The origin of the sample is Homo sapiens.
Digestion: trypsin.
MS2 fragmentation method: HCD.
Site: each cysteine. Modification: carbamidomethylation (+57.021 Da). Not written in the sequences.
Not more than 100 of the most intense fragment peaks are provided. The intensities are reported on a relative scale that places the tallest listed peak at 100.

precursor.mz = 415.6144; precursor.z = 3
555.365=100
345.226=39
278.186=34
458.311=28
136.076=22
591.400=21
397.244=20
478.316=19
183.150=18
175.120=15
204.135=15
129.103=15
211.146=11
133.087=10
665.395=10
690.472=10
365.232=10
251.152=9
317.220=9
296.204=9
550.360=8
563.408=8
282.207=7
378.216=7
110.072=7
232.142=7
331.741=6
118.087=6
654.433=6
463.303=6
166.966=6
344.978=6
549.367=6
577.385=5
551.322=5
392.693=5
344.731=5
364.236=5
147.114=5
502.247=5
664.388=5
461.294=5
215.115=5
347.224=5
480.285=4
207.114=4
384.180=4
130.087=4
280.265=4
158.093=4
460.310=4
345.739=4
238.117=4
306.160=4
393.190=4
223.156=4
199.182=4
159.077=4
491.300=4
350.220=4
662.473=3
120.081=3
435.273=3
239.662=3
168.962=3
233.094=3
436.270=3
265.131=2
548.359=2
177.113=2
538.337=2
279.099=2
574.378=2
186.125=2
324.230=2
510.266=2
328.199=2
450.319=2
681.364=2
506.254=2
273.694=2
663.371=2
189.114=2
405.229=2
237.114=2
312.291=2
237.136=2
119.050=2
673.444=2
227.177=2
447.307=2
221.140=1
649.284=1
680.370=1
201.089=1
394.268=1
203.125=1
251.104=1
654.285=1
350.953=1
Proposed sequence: KVHILVPLIGR
Chance of being right: 0.99
Other contenders: none found
Modifications: none
Calculated monoisotopic mass: 1243.8129 Da
Precursor error: +6.8 ppm
Matched intensity: 58%
Cleavages seen: 8 of 10
Organism: Homo sapiens
Residues whose order the peaks leave open: K1-H3
Peak assignments: 110.072 -> imm H | 158.093 -> y(1)-17 | 175.120 -> y(1) | 199.182 -> internal IL-28 | 211.146 -> b(2)-17 | 215.115 -> y(2)-17 | 223.156 -> internal HI-28 | 227.177 -> internal IL | 232.142 -> y(2) | 237.136 -> internal VH | 239.662 -> b(4)^2 | 251.152 -> internal HI | 278.186 -> y(5)^2 | 296.204 -> b(5)^2 | 324.230 -> internal PLI | 328.199 -> y(3)-17 | 345.226 -> y(3) | 345.739 -> b(6)^2 | 347.224 -> b(3)-18 | 350.220 -> internal VHI | 364.236 -> internal HIL | 365.232 -> b(3) | 394.268 -> b(7)^2 | 450.319 -> a(4) | 458.311 -> y(4) | 460.310 -> b(4)-18 | 461.294 -> b(4)-17 | 463.303 -> internal VHIL | 478.316 -> b(4) | 538.337 -> y(5)-17 | 550.360 -> y(10)-17^2 | 555.365 -> y(5) | 563.408 -> a(5) | 574.378 -> b(5)-17 | 591.400 -> b(5) | 654.433 -> y(6) | 662.473 -> a(6) | 673.444 -> b(6)-17 | 690.472 -> b(6)